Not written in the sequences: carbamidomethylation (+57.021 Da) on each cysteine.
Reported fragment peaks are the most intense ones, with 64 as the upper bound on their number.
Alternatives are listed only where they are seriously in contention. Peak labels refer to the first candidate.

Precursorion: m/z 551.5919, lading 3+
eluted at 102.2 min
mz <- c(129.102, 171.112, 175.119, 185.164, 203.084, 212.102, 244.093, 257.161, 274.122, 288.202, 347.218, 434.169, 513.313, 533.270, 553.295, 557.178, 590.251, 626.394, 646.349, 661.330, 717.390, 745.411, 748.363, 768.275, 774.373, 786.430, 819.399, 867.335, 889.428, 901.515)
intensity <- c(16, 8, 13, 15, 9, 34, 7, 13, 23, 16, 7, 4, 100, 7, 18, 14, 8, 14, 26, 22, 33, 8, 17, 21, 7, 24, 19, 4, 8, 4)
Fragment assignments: y1+ +R (175.119), y5+ (513.313), y5++ (257.161), y6+ +L (626.394), y7+ +C (786.430), b5+ (557.178), b7+ +PN (768.275), b8+ +V (867.335), b8++ (434.169), y14-H2O++ (774.373), internal LG (171.112), internal PN (212.102), internal CL (274.122)
Putative peptide: SGHCDPNVCLPLGAR (good, 90%)
Elemental formula: C67H109N23O22S2; Theoretical neutral mass: 1651.7559 Da; Explained intensity: 54%; Order not fixed by the main ion series: S1-D5, P6-N7, P11-A14

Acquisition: The sample under study is from Pseudomonas putida KT2440. Sample conditions: strain: PaW85 (KT2440 isogenic); material: whole cells; genotype: wild type; medium: M9 glucose + casamino acids; time: mid-log phase. Peptides were generated by digestion with trypsin. Instrument used: LTQ Orbitrap XL.